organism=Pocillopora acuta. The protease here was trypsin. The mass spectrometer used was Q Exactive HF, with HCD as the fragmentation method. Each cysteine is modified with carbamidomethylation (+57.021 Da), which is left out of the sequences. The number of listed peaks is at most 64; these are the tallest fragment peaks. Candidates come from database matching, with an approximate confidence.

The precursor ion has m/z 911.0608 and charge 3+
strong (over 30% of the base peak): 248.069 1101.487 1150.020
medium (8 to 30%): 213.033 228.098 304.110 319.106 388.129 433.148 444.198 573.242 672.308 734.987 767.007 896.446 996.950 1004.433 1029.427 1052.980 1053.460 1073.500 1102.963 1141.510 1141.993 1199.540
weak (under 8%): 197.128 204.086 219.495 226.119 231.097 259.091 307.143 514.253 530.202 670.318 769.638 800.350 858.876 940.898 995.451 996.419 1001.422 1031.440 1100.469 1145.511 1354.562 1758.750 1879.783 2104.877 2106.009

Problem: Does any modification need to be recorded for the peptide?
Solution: No, none.

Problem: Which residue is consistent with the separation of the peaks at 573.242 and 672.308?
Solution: The two peaks differ by 99.066; this matches valine (V), residue mass 99.068.

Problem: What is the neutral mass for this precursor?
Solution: That works out to 2730.161 Da: (m/z − 1.00728) × 3.

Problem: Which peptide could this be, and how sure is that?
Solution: SCANPPPQYGGSGCVGLNDQVEHCK, confident

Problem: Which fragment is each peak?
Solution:
226.119 → int PQ
248.069 → b2
307.143 → y2
319.106 → b3
433.148 → b4
444.198 → y3
530.202 → b5
573.242 → y4
672.308 → y5
858.876 → y16^2+
1004.433 → y18^2+
1029.427 → y8
1101.487 → y20^2+
1141.510 → y21-NH3^2+
1150.020 → y21^2+
1199.540 → y10
1879.783 → y17
2104.877 → y19

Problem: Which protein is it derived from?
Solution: Hemicentin-1 (PMEA_00016054, A0AAU9X4B3, Pocillopora meandrina), residues 807 to 831.

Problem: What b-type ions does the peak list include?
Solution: b2, b3, b4 and b5.